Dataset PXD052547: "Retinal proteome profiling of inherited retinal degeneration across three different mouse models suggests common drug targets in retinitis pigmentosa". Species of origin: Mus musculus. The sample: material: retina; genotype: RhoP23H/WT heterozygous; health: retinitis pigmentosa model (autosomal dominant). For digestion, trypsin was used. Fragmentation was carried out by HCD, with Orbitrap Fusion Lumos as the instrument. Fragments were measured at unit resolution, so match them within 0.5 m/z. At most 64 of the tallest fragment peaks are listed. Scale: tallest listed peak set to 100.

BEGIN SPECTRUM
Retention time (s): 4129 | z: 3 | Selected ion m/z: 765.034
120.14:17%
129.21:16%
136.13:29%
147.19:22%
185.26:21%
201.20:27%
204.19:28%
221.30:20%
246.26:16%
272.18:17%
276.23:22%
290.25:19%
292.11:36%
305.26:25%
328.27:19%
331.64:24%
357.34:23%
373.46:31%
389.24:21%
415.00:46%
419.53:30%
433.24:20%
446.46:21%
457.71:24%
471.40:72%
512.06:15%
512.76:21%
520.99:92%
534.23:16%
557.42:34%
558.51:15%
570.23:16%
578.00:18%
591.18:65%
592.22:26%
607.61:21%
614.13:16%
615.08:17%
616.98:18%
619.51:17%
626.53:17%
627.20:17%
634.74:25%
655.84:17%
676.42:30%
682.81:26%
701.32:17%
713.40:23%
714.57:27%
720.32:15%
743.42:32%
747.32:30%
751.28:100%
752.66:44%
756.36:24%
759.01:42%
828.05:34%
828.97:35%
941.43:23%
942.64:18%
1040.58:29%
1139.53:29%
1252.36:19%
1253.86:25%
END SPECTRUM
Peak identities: 147.19 is y1, 204.19 is y2, 305.26 is y3, 534.23 is y5, 591.18 is y6, 751.28 is y7, 1139.53 is y10, 570.23 is y10++, 1252.36 is y11, 627.20 is y11++, 676.42 is y12++, 557.42 is b5, 713.40 is b7, 415.00 is b8++, 941.43 is b9, 471.40 is b9++, 1040.58 is b10, 520.99 is b10++, 634.74 is b12++, 129.21 is a1 or y1-H2O, 357.34 is b3 or b7++, 759.01 is precursor-H2O+++, 558.51 is b5 M+1, 592.22 is y6 M+1
Proposed sequence: RISAEGVDIVLDC(+57.02)LC(+57.02)GDNTGK as its M+1 isotope
Assignment confidence: highly likely
Molecular formula: C93H158N28O35S2
Theoretical neutral mass: 2291.0886 Da
Explained intensity: 48%
Backbone bonds with an ion: 13 of 20
Neutral mass: 2292.080 Da (M+1 peak)